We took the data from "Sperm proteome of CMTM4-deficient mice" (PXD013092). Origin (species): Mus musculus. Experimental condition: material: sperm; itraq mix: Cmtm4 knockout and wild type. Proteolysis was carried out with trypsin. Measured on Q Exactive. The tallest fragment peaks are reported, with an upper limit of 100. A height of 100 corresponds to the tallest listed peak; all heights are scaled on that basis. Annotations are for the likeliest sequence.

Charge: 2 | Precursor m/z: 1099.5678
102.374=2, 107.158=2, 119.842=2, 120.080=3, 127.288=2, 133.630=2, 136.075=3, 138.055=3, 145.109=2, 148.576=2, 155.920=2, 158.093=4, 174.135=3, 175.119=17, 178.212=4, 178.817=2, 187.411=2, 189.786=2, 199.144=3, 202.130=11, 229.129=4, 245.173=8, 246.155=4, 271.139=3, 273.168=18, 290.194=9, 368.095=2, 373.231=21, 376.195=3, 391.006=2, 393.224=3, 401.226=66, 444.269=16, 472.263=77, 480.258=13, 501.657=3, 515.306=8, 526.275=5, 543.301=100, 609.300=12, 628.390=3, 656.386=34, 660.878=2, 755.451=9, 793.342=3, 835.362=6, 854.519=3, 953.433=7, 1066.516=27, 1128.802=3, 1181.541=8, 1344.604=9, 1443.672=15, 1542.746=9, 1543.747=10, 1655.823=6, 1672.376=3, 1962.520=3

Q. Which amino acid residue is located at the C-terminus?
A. R, that is, arginine.

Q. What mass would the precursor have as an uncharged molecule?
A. Subtract 1.00728 from the m/z and multiply the result by 2: 2197.121 Da.

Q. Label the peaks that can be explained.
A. 175.119: y1 +R; 246.155: y2 +A; 393.224: y3 +F; 480.258: y4 +S; 609.300: y5 +E; 953.433: y8 +TNE; 1066.516: y9 +I; 1181.541: y10 +D; 1344.604: y11 +Y; 1443.672: y12 +V; 1542.746: y13 +V; 1655.823: y14 +I; 202.130: b1 +(itraq4)-G; 273.168: b2 +A; 401.226: b3 +Q; 472.263: b4 +A; 543.301: b5 +A; 656.386: b6 +I; 755.451: b7 +V; 854.519: b8 +V; 158.093: y1-NH3; 229.129: y2-NH3; 376.195: y3-NH3; 835.362: y7-NH3; 526.275: b5-NH3; 174.135: a1; 245.173: a2; 373.231: a3; 444.269: a4; 515.306: a5; 628.390: a6; 199.144: internal-VV; 271.139: internal-AQA; 120.080: Imm-F; 136.075: Imm-Y; 145.109: tag ion; 1543.747: y13 isotope

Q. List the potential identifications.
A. (itraq4)-GAQAAIVVYDITNEESFAR
Probability correct: 99%
Lower-ranked matches: none found

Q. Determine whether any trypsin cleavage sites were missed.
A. No missed cleavages.

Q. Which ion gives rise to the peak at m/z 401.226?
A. Ion: b3. m/z: 401.226. Corresponds to the first 3 residues (GAQ), charge 1+.

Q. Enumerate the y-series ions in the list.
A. y1, y2, y3, y4, y5, y8, y9, y10, y11, y12, y13 and y14.